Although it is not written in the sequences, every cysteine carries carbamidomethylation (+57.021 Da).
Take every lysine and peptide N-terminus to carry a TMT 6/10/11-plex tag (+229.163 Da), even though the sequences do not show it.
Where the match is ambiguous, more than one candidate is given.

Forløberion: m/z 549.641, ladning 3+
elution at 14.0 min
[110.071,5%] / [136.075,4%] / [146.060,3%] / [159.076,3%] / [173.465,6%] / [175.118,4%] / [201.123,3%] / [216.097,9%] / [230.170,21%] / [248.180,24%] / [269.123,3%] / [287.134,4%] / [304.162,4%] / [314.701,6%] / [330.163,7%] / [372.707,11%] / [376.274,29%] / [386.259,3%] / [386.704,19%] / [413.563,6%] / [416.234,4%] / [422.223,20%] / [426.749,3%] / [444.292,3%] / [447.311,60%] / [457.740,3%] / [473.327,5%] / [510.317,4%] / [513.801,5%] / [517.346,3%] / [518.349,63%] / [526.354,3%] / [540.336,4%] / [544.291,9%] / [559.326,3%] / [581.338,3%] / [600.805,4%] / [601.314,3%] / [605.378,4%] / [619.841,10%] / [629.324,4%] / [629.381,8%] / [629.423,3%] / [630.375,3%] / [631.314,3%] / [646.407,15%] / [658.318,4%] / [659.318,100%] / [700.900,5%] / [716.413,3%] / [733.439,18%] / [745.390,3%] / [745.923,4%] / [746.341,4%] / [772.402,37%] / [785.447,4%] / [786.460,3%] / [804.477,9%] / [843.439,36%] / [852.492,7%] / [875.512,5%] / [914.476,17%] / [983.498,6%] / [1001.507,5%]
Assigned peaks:
- y1 +K, 376.27
- y2 +A, 447.31
- y3 +A, 518.35
- y4 +Q, 646.41
- y5 +S, 733.44
- y6 +A, 804.48
- y7 +A, 875.51
- b2 +DA, 416.23
- b3 +Q, 544.29
- b4 +D, 659.32
- b5 +I, 772.40
- b6 +A, 843.44
- b7 +A, 914.48
- b8 +S, 1001.51
- y4-NH3, 629.38
- y5-NH3, 716.41
- y6-H2O, 786.46
- b8-H2O, 983.50
- internal-AS, 159.08
- internal-SQ, 216.10
- internal-ASQ-H2O, 269.12
- internal-ASQ, 287.13
- tag ion, 230.17
Proposed peptide: DAQDIAASQAAK
Reliability: near certain
Mods: only the fixed ones | Monoisotopic mass: 1645.9041 Da | Matched intensity: 67% | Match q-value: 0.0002 | Order not shown by the fragments: D1-A2

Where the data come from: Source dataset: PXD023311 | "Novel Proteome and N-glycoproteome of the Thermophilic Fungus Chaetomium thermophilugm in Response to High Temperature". Sample species: Thermochaetoides thermophila. Recorded for this sample: strain: CGMCC 3.17990; material: mycelium; medium: CCM medium; time: 3 days growth; temperature: 30, 50 and 55 °C mixed in one TMT set; fraction: 10. Protein cleavage by trypsin. How were the spectra acquired? On Q Exactive Plus, using HCD.